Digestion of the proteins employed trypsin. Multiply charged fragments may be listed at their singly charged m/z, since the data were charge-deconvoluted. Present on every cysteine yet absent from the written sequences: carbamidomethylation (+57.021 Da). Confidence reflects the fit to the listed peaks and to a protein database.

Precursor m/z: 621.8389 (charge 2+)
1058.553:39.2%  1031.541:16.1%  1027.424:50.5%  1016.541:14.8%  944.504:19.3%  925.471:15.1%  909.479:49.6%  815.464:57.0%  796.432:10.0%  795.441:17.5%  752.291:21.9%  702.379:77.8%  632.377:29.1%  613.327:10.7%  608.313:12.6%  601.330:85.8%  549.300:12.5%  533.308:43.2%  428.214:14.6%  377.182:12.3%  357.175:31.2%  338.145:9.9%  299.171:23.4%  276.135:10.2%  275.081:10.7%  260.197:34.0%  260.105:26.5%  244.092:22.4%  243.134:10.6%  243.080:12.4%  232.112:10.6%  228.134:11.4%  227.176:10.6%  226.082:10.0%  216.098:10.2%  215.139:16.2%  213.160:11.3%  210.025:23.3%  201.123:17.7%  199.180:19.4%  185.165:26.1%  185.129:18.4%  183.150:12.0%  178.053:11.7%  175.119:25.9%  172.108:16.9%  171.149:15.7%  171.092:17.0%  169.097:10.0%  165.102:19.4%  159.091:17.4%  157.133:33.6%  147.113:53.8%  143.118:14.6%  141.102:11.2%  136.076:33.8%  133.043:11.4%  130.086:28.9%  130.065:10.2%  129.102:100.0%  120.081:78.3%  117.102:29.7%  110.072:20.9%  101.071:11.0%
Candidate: ALNELTPELSR
Reliability: high
Formula: C53H91N15O19; Monoisotopic mass: 1241.6616 Da; Bonds covered: 6 of 10; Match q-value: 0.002
Fragment ions: y1 175.119 | y5 601.330 | y6 702.379 | y7 815.464 | y8 944.504 | y9 1058.553 | b2 185.129 | b3 299.171 | b4 428.214 | a2 157.133 | precursor-NH3 2+ 613.327 | int. LNE 357.175